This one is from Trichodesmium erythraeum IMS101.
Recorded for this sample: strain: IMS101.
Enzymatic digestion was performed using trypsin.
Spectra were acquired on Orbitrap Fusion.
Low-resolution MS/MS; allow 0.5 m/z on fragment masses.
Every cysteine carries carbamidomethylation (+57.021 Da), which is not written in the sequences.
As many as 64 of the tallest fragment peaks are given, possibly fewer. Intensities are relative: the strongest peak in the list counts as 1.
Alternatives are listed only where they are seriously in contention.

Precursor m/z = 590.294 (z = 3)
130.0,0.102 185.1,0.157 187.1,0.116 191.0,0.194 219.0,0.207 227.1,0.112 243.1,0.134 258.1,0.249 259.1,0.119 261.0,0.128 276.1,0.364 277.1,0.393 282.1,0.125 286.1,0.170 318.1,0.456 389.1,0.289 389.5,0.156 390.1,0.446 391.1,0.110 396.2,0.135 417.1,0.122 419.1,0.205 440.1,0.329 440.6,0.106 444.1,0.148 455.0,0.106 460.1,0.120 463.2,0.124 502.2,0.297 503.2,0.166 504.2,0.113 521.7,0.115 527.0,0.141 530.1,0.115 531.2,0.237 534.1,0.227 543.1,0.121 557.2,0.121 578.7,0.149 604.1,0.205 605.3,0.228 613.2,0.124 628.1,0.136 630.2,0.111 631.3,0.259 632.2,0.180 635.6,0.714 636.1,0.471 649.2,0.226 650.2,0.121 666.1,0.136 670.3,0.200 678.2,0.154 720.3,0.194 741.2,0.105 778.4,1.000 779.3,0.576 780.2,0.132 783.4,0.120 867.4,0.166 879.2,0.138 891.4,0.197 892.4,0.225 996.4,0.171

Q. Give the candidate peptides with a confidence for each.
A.
* M(ox)AVTDDQTLFELLEK | 99%

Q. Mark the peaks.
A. 778.4 y6, 779.3 y6 iso1, 318.1 b3, 390.1 y6++, 276.1 y2, 440.1 b8++, 502.2 y4, 389.1 y3 or b7++, 631.3 y5, 534.1 b5, 649.2 b6, 219.0 b2, 419.1 b4, 891.4 y7, 191.0 a2, 650.2 b6 iso1, 130.0 y1-NH3

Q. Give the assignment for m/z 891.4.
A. m/z 891.4 = y7; the last 7 residues (LFELLEK), charge 1+.